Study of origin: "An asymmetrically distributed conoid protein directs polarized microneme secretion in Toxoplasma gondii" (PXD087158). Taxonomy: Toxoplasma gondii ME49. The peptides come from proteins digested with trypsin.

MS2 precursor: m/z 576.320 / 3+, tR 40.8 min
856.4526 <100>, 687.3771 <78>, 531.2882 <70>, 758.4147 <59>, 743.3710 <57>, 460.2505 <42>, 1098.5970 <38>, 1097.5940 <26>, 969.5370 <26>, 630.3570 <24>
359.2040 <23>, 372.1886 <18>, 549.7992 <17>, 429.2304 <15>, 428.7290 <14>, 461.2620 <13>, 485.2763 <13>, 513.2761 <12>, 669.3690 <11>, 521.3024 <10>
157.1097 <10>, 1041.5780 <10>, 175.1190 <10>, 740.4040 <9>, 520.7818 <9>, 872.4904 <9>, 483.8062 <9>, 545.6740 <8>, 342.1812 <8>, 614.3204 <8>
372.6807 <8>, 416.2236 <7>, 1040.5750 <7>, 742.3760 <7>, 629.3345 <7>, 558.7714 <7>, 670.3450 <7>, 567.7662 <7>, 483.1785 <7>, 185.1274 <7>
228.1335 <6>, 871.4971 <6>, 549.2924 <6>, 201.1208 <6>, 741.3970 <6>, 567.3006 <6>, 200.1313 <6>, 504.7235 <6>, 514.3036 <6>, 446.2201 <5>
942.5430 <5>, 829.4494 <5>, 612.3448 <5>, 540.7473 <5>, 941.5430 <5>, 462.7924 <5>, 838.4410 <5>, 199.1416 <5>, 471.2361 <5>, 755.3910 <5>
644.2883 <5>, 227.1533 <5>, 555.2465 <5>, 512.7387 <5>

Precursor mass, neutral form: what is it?
Computed: 1725.938 Da. Method: (m/z − 1.00728) × 3.

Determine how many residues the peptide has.
Peptide length = 16 residues.

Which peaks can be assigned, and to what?
157.1097  y1-H2O
175.1190  y1
185.1274  int. IA
228.1335  int. AGV
342.1812  y3-NH3
359.2040  y3
372.1886  b6++
428.7290  b7++
429.2304  b7++ isotope
460.2505  y4
513.2761  y5-H2O
531.2882  y5
612.3448  y6-H2O
614.3204  b5
630.3570  y6
669.3690  y7-H2O
670.3450  y7-NH3
687.3771  y7
740.4040  y8-H2O
743.3710  b6
758.4147  y8
838.4410  b7-H2O
856.4526  b7
871.4971  y9
941.5430  a8
942.5430  a8 isotope
969.5370  b8
1040.5750  b9
1097.5940  b10

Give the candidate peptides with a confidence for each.
RLSQEELIAGVATPSR [99%]